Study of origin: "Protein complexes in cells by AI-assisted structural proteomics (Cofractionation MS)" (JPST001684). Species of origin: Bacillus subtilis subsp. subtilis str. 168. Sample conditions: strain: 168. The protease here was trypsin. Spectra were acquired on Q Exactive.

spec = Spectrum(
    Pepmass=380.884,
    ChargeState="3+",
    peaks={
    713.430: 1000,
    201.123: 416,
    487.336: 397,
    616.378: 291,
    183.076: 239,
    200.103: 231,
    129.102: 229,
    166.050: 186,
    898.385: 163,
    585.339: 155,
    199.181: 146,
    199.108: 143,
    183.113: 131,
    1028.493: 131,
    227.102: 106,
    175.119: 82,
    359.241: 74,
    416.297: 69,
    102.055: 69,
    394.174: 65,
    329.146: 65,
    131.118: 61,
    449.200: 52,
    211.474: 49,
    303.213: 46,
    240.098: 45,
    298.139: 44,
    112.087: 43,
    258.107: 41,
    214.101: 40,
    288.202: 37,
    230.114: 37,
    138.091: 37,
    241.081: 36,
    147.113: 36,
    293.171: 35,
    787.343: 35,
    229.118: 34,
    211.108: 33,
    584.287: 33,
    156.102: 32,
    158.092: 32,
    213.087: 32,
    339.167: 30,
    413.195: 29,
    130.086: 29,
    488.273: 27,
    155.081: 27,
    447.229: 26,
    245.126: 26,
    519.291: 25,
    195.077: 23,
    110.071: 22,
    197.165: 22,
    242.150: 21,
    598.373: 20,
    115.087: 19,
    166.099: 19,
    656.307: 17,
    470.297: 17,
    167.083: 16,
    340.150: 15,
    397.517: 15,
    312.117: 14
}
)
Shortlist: {"AQEVPEAIRK": "99%"}
Modifications: none | Formula: C49H85N15O16 | Intensity explained: 64% | Bond coverage: 8 of 9 | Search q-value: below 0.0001 | Protein: Small ribosomal subunit protein uS5 (rpsE, P21467) | Protein's organism: Bacillus subtilis | Residues the ladder does not order: A1-Q2
Explained peaks: 102.06 imm. E | 112.09 imm. R-NH3 | 129.10 y1-H2O | 130.09 y1-NH3 | 147.11 y1 | 183.08 b2-NH3 | 199.11 internal PE-CO | 200.10 b2 | 201.12 internal EV-CO | 211.11 internal EV-H2O | 227.10 internal PE | 229.12 internal EV | 230.11 internal QE-CO | 240.10 internal QE-H2O | 258.11 internal QE | 298.14 internal PEA | 303.21 y2 | 312.12 b3-NH3 | 329.15 b3 | 416.30 y3 | 487.34 y4 | 598.37 y5-H2O | 616.38 y5 | 713.43 y6